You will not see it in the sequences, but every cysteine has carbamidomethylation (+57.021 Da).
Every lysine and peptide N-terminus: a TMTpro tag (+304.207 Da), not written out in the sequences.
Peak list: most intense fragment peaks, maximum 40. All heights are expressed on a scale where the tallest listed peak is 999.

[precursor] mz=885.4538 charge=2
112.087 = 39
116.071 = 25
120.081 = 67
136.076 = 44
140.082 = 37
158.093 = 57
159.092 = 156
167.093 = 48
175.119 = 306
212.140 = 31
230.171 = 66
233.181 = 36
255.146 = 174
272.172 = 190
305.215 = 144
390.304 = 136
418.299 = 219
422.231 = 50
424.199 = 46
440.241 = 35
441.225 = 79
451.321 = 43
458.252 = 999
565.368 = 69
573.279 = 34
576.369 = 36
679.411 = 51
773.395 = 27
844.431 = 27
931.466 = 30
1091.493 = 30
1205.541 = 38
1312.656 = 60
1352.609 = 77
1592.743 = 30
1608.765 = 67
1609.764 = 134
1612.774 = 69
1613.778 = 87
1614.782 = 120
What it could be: {"LFNCSASLDWPR": 0.99}
Elemental formula: C73[13C]7H121N19[15N]2O22S; Monoisotopic mass: 1768.8891 Da; Mass error: +2.2 ppm; Share of listed intensity explained: 76%; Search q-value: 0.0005; From protein: Ribosomal biogenesis protein LAS1L (LAS1L, Q9Y4W2); Location: 453-464; Residues whose order the peaks leave open: S7-L8
Assignments: 175.119 -> y1+, 272.172 -> y2+, 458.252 -> y3+, 573.279 -> y4+, 773.395 -> y6+, 844.431 -> y7+, 931.466 -> y8+, 1091.493 -> y9+, 1205.541 -> y10+, 1352.609 -> y11+, 418.299 -> b1+, 565.368 -> b2+, 679.411 -> b3+, 1312.656 -> b9+, 158.093 -> y1-NH3+, 255.146 -> y2-NH3+, 440.241 -> y3-H2O+, 441.225 -> y3-NH3+, 390.304 -> a1+, 112.087 -> imm(R-NH3), 120.081 -> imm(F), 159.092 -> imm(W), 305.215 -> tag ion

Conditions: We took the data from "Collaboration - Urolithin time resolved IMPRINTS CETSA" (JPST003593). Source organism: Homo sapiens. Time-resolved IMPRINTS-CETSA was used to profile changes in protein thermal stability and abundance in HEK293 cells treated with urolithin. Cells from three biological replicates treated with DMSO or urolithin for 30 min, 2 h, 6 h and 12 h were heated and multiplexed with TMT16 labels, and each multiplex was fractionated before LC-MS. Experimental condition: strain: HEK293; material: cells; fraction: 18. Proteins were digested with trypsin. Spectra were acquired by HCD fragmentation; the instrument was Q Exactive.